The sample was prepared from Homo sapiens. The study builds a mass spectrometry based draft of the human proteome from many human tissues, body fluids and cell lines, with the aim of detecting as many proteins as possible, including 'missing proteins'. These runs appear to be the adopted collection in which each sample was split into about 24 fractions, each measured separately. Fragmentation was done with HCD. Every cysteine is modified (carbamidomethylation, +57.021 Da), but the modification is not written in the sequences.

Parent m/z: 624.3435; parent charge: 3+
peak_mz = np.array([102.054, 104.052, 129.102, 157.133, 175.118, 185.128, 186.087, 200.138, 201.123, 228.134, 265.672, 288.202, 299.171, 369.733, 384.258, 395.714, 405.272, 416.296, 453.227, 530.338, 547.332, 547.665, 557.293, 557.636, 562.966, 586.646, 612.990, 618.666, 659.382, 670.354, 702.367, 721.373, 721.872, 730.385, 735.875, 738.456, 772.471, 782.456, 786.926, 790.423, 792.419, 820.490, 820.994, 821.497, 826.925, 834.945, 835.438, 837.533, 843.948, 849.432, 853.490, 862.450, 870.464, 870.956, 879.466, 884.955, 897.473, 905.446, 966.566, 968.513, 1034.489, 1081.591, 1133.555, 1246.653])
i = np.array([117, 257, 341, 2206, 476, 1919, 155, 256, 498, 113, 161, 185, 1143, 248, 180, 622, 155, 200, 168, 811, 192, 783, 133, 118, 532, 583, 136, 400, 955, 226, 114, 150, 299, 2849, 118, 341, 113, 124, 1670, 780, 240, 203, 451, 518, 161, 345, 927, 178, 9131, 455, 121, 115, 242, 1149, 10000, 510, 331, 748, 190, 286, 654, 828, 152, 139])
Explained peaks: 102.054 -> E immonium, 104.052 -> M immonium, 157.133 -> a2, 175.118 -> y1, 185.128 -> b2, 186.087 -> int(AN), 200.138 -> y3-NH3 2+, 228.134 -> int(NI), 265.672 -> y4 2+, 288.202 -> y2, 299.171 -> b3, 369.733 -> b7 2+, 395.714 -> y6 2+, 416.296 -> y3, 453.227 -> y7 2+, 530.338 -> y4, 562.966 -> y14 3+, 586.646 -> y15 3+, 618.666 -> precursor-NH3 3+, 659.382 -> y5, 721.373 -> y12-H2O 2+, 721.872 -> y12-NH3 2+, 730.385 -> y12 2+, 738.456 -> b7, 786.926 -> y13 2+, 790.423 -> y6, 834.945 -> y14-H2O 2+, 835.438 -> y14-NH3 2+, 837.533 -> b8, 843.948 -> y14 2+, 870.464 -> y15-H2O 2+, 870.956 -> y15-NH3 2+, 879.466 -> y15 2+, 905.446 -> y7, 966.566 -> b9, 1034.489 -> y8, 1081.591 -> b10, 1133.555 -> y9
Candidate: IANIGRLVEDMENKIR (secure)
Calculated mass: 1870.0095 Da
Precursor mass error: -0.4 ppm
Source protein: F-actin-capping protein subunit beta (CAPZB, P47756)
Taxon: Homo sapiens
Neutral mass: 1870.009 Da
Order taken from the database: G5-L7